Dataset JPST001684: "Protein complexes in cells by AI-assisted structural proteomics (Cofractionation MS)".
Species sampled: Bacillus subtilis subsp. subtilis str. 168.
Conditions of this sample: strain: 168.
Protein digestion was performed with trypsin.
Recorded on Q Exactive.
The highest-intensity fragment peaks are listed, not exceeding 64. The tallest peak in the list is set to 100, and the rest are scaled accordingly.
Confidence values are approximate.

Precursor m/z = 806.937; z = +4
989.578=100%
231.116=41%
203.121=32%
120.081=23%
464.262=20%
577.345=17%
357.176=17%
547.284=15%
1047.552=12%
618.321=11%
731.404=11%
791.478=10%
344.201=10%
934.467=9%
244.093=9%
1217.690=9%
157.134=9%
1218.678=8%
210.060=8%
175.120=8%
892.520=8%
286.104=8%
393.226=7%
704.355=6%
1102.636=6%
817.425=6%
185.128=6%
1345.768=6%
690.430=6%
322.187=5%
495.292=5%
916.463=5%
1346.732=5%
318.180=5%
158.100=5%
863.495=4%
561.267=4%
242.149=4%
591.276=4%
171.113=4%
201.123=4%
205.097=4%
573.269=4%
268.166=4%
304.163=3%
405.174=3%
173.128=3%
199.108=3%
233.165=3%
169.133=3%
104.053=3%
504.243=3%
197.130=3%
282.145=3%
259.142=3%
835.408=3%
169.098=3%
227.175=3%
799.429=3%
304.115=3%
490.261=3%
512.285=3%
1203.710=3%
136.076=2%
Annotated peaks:
- 175.120: y_1 +R
- 322.187: y_2 +F
- 393.226: y_3 +A
- 464.262: y_4 +A
- 577.345: y_5 +I
- 690.430: y_6 +L
- 791.478: y_7 +T
- 892.520: y_8 +T
- 989.578: y_9 +P
- 495.292: y_9²⁺
- 1217.690: y_11 +DL
- 231.116: b_2 +MV
- 344.201: b_3 +L
- 835.408: b_8
- 934.467: b_9 +V
- 1047.552: b_10 +L
- 916.463: b_9-H2O
- 203.121: a_2
- 157.134: int. IA-CO
- 171.113: int. PT-CO
- 173.128: int. LS-CO
- 185.128: int. IA
- 199.108: int. PT
- 201.123: int. LS
- 205.097: int. GF
- 227.175: int. LL
- 242.149: int. IQ
- 244.093: int. QD
- 286.104: int. SDT-H2O
- 304.115: int. SDT
- 304.163: int. VGF
- 318.180: int. GFI
- 357.176: int. IQD
- 405.174: int. PSGY
- 504.243: int. FIQD
- 591.276: int. PSGYSV
- 104.053: imm(M)
- 120.081: imm(F)
- 136.076: imm(Y)
What it could be:
1. MVLPSGYSVLLSDTVGFIQDLPTTLIAAFR (99%)
Modifications: none
Molecular formula: C149H238N34O43S
Matched intensity: 77%
Backbone bonds with an ion: 15 of 29
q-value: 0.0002
Source protein: GTPase HflX (hflX, P94478)
Protein's organism: Bacillus subtilis
Neutral mass: 3223.719 Da